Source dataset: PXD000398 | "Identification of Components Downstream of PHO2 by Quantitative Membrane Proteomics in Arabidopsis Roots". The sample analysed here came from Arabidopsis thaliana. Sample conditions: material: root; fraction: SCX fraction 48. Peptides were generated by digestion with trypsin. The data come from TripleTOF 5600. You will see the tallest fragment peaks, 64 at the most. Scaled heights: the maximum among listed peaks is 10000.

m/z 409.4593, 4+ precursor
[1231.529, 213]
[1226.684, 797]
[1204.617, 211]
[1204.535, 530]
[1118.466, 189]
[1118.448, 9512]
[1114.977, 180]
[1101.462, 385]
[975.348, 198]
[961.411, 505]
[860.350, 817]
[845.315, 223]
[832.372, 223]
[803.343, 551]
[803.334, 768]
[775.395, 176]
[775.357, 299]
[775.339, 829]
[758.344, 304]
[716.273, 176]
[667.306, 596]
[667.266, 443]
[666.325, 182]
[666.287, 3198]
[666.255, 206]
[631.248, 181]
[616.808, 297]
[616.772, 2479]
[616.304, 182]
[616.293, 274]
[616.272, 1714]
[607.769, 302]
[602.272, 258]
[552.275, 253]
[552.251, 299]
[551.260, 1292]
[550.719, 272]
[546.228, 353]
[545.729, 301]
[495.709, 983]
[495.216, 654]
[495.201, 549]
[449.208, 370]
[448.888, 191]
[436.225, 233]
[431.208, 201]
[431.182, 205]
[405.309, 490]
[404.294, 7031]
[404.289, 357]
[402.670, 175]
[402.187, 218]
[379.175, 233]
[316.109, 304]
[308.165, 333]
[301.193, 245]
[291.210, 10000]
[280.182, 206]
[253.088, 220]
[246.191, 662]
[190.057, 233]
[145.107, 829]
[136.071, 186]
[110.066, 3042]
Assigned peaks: 291.210 is y1, 404.294 is y2, 436.225 is b2, 551.260 is b3, 666.287 is b4, 803.343 is b5, 860.350 is b6, 495.201 is b7++, 1118.448 is b8, 1231.529 is b9, 616.272 is b9++, 550.719 is b8-H2O++, 607.769 is b9-NH3++, 280.182 is a1, 832.372 is a6, 616.772 is b9++ isotope
Ranked matches: {"[+144.1021]-YQDDHGEEILK[+144.1021]": "confident"}
Mods: an iTRAQ 4-plex tag on the N-terminus and an iTRAQ 4-plex tag on K11 | Theoretical neutral mass: 1633.8191 Da | Mass error: -6.7 ppm | Matched intensity: 66% | Bond coverage: 9 of 10 | Stretches of unproven order: Y1-Q2